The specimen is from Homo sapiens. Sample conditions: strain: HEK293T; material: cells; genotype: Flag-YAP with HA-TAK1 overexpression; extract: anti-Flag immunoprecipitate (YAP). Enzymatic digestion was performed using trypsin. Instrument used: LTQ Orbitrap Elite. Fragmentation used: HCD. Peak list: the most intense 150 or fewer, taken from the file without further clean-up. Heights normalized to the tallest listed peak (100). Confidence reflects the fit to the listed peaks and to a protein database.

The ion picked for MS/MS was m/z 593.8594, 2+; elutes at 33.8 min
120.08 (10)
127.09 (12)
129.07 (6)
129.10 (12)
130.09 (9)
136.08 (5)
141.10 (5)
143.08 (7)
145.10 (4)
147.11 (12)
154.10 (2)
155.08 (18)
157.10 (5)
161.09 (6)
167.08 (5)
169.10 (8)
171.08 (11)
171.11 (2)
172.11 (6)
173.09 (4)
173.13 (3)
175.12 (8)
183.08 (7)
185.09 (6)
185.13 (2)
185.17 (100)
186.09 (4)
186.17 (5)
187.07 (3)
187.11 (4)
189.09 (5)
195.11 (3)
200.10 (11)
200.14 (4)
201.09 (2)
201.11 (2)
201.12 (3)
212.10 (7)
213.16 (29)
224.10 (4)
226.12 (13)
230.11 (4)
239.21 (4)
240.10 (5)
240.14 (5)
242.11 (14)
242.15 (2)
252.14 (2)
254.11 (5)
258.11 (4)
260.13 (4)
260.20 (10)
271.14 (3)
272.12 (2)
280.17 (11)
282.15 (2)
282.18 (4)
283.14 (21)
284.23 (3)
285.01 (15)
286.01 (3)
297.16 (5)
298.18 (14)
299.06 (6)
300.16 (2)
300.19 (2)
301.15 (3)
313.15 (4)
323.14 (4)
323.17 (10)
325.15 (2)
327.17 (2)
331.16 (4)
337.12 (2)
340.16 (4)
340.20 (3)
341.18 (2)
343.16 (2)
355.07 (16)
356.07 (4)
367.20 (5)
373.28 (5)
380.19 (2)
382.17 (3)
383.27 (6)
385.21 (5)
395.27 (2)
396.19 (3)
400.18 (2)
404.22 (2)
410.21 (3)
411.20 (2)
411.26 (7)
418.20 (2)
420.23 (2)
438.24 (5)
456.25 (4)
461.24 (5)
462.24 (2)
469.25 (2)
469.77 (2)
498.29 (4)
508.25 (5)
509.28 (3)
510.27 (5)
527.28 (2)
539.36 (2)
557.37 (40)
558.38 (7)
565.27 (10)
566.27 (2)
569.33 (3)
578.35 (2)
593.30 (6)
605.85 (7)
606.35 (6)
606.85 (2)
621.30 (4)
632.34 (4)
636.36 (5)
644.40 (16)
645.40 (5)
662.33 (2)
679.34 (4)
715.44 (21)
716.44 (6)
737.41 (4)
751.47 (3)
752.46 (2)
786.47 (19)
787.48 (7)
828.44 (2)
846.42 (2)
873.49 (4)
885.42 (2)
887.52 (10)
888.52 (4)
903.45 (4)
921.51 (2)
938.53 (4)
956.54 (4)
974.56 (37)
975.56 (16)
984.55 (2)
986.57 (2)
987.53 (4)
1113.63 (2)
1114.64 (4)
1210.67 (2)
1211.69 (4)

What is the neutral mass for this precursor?
It is 1185.704 Da, since (m/z − 1.00728) × 2 gives that value.

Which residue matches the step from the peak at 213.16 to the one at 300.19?
Delta = 87.03; match: serine (S) (residue mass 87.03).

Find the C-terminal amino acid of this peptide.
Lysine, written K.

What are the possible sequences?
LVSTAASPSLIK (99%)

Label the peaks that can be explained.
147.11 is y1 +K, 260.20 is y2 +I, 373.28 is y3 +L, 557.37 is y5 +PS, 644.40 is y6 +S, 715.44 is y7 +A, 786.47 is y8 +A, 887.52 is y9 +T, 974.56 is y10 +S, 213.16 is b2 +LV, 300.19 is b3 +S, 129.10 is y1-H2O, 130.09 is y1-NH3, 539.36 is y5-H2O, 956.54 is y10-H2O, 282.18 is b3-H2O, 185.17 is a2, 212.10 is internal AAS-H2O, 230.11 is internal AAS, 242.11 is internal STA-H2O, 254.11 is internal SPS-H2O, 260.13 is internal STA, 272.12 is internal SPS, 280.17 is internal PSL-H2O, 298.18 is internal PSL, 327.17 is internal AASP, 331.16 is internal STAA, 343.16 is internal ASPS, 385.21 is internal SPSL, 411.26 is internal PSLI, 186.17 is a2 isotope, 558.38 is y5 isotope, 645.40 is y6 isotope, 716.44 is y7 isotope, 787.48 is y8 isotope, 888.52 is y9 isotope, 975.56 is y10 isotope

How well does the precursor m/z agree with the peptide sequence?
The computed m/z is 593.8557; the error is therefore +6.2 ppm.

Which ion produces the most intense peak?
m/z 185.17 is labelled a2, which refers to the first 2 residues (LV), charge 1+, minus CO.